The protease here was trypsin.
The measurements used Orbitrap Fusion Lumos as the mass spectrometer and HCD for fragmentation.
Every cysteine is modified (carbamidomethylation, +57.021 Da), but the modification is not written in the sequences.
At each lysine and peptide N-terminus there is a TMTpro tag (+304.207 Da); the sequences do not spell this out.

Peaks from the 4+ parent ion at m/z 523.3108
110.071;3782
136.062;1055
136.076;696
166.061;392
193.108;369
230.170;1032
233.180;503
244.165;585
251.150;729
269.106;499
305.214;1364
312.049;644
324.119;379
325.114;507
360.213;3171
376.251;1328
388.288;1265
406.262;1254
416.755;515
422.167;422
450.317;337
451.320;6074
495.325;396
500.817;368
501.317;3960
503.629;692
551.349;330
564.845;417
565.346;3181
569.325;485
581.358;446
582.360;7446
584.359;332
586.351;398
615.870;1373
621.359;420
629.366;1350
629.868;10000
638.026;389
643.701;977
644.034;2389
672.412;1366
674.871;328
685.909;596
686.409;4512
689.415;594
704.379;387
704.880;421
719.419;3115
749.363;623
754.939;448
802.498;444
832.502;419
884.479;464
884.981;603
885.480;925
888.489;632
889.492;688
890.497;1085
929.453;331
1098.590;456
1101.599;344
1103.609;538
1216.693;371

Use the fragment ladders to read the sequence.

Taking the precursor at m/z 523.3108 with its charge of 4+, we get a neutral mass of 2089.214 Da.

The y ions, taken from the C-terminus, build up from water plus a proton (19.018):
y1 451.320: +432.302 = K(+304.21)
y2 582.360: +131.040 = M
y3 719.419: +137.059 = H
y4 832.502: +113.083 = L/I
From the final y ion to the full peptide (MH+): 1257.72 = a stretch of undetermined residues

b series (read from the N-terminus; start 1.007, a proton):
b1 406.262: +405.255 = T with the terminal +304.21
b2 569.325: +163.063 = Y

The complement of y 832.502 lies 689.40 from b 569.325: a stretch of undetermined residues

What the steps support is TY[gap 689.40]LHMK; they leave the rest open. L is written for L/I.

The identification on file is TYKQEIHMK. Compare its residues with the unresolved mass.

- K[TMTpro]QE: calculated 689.403, observed 689.40
The peptide's calculated mass is 2089.218 Da.

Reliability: 99%
Fragment matches: imm. H at 110.07; imm. Y at 136.08; int(IH) at 251.15; int(HM) at 269.11; intact tag at 305.21; y3²⁺ at 360.21; b1 at 406.26; y4²⁺ at 416.76; y1 at 451.32; b3²⁺ at 501.32; b7³⁺ at 503.63; b4²⁺ at 565.35; b2 at 569.33; y2 at 582.36; b5-NH3²⁺ at 621.36; b5²⁺ at 629.87; b6²⁺ at 686.41; y3 at 719.42; b7²⁺ at 754.94; y4 at 832.50